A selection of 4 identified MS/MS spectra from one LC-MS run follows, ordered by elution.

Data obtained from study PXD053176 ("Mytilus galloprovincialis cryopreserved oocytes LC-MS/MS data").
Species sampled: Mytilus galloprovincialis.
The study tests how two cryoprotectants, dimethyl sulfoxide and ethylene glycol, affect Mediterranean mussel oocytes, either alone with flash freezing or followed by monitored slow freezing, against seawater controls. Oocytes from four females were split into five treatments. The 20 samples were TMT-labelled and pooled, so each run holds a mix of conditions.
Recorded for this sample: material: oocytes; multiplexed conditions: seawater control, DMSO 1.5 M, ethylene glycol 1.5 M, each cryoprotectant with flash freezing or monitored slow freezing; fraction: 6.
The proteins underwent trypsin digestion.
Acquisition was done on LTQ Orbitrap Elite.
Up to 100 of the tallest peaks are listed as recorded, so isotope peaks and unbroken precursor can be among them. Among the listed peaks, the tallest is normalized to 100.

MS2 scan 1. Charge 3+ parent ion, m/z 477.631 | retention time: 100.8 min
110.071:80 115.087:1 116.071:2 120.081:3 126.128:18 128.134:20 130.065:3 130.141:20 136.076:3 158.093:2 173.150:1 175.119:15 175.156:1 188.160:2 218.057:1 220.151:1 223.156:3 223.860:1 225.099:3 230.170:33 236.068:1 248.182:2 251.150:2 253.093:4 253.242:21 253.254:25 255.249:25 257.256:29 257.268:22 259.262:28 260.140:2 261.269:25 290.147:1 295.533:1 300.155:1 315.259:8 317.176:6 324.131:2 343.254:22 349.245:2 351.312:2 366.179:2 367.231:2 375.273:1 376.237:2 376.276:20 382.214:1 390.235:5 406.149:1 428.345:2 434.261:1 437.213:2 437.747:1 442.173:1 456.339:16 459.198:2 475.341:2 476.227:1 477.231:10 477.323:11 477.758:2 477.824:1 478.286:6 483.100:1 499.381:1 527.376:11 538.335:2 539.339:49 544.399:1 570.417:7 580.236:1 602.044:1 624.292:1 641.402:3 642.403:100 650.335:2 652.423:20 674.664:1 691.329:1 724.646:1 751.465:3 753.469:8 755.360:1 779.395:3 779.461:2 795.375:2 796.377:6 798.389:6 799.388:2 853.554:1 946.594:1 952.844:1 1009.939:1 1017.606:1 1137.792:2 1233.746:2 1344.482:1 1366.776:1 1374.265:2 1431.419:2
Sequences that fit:
1. [TMT6plex]-IIADHLYK[TMT6plex] (99%)
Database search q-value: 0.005
Species: Mytilus galloprovincialis
Ions assigned: y_1 (376.276); y_2 (539.339); y_3 (652.423); b_1 (343.254); b_2 (456.339); b_3 (527.376); b_4 (642.403); b_5 (779.461); b_5++ (390.235); a_1 (315.259); a_2 (428.345); a_3 (499.381); a_5 (751.465); HL-CO internal (223.156); DH-CO internal (225.099); HL internal (251.150); DH internal (253.093); IAD internal (300.155); ADH internal (324.131); DHL internal (366.179); IADH internal (437.213); imm H (110.071); imm Y (136.076); cleaved tag (230.170); tag reporter (126.128); tag reporter (128.134); tag reporter (130.141)

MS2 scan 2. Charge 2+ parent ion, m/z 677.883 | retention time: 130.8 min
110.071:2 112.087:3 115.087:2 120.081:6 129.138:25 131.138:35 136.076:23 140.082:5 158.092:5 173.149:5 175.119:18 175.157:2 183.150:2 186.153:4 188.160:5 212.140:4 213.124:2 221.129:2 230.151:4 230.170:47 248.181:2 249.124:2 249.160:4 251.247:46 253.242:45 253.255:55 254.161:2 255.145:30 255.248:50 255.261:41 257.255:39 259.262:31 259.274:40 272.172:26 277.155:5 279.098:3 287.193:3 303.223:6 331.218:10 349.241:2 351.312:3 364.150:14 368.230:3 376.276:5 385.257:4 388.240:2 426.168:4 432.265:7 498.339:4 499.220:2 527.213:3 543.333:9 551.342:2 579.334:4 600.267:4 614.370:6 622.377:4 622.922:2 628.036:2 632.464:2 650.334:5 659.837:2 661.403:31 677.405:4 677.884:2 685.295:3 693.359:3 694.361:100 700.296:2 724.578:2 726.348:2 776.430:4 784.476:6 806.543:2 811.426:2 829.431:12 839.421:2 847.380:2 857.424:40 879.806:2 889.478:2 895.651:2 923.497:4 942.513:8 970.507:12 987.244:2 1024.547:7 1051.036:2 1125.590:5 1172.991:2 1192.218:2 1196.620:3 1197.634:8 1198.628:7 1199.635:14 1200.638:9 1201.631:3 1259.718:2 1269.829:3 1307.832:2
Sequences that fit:
1. [TMT6plex]-TTFDYIIPR (99%)
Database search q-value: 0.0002
Ions assigned: y_1 (175.119); y_2 (272.172); y_3 (385.257); y_4 (498.339); y_5 (661.403); y_6 (776.430); y_7 (923.497); y_8 (1024.547); b_1 (331.218); b_2 (432.265); b_3 (579.334); b_4 (694.361); b_5 (857.424); b_6 (970.507); y_1-NH3 (158.092); y_2-H2O (254.161); y_2-NH3 (255.145); y_3-NH3 (368.230); b_5-H2O (839.421); a_1 (303.223); a_3 (551.342); a_5 (829.431); a_6 (942.513); prec++ (677.884); TFD internal (364.150); FDY internal (426.168); TFDY internal (527.213); imm R-NH3 (112.087); imm F (120.081); imm Y (136.076); cleaved tag (230.170); tag reporter (129.138); tag reporter (131.138)

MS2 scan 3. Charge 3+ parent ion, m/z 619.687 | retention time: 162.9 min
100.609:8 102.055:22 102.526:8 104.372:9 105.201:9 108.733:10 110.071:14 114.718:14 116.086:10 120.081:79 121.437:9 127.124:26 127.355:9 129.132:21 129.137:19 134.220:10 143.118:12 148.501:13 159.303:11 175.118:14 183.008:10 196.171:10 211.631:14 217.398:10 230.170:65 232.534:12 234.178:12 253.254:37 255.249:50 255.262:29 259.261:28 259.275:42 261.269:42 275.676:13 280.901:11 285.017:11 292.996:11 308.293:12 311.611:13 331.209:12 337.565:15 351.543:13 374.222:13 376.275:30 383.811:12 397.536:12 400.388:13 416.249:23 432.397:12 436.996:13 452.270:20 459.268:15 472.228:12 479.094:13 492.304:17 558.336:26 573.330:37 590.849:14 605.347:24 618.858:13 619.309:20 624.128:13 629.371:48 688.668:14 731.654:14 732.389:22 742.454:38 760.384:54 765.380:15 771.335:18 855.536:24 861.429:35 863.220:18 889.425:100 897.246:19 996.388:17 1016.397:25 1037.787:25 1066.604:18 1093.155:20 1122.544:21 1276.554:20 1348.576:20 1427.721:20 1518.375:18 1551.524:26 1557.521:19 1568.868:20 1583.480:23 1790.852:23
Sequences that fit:
1. [TMT6plex]-WTNEELLLAVQGVR (99%)
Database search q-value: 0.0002
Species: Mytilus galloprovincialis
Ions assigned: y_1 (175.118); y_3 (331.209); y_4 (459.268); y_5 (558.336); y_6 (629.371); y_7 (742.454); y_8 (855.536); b_1 (416.249); b_4 (760.384); b_5 (889.425); y_11-NH3++ (605.347); a_4 (732.389); a_5 (861.429); imm E (102.055); cleaved tag (230.170); tag reporter (127.124); tag reporter (129.132); tag reporter (129.137)

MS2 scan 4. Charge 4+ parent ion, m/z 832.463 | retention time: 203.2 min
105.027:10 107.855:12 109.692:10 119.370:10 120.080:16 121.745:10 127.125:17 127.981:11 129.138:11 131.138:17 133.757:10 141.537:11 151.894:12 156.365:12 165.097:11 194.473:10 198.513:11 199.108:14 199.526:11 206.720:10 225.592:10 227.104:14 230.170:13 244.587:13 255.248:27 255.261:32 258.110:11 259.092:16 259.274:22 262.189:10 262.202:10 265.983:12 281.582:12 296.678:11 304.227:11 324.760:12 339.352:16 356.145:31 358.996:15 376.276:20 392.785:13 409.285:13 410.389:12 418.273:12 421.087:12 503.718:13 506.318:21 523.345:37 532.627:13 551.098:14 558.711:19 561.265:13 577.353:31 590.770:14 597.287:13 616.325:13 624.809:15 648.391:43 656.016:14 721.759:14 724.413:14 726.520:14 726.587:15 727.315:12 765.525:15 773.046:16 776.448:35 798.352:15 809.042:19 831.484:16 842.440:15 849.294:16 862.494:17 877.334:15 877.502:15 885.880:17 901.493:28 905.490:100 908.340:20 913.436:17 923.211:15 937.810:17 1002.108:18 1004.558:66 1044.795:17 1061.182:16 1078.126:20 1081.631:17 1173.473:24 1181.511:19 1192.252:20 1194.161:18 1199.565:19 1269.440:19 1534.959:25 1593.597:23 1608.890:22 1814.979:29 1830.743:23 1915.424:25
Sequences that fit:
1. [TMT6plex]-YLAAQEVILTPEELQNTAVITNYFK[TMT6plex] (90%)
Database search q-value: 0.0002
Species: Mytilus galloprovincialis
Ions assigned: y_1 (376.276); y_2 (523.345); y_5 (901.493); b_2 (506.318); b_3 (577.353); b_4 (648.391); b_5 (776.448); b_6 (905.490); b_7 (1004.558); PEE internal (356.145); PEELQ internal (597.287); imm F (120.080); cleaved tag (230.170); tag reporter (127.125); tag reporter (129.138); tag reporter (131.138)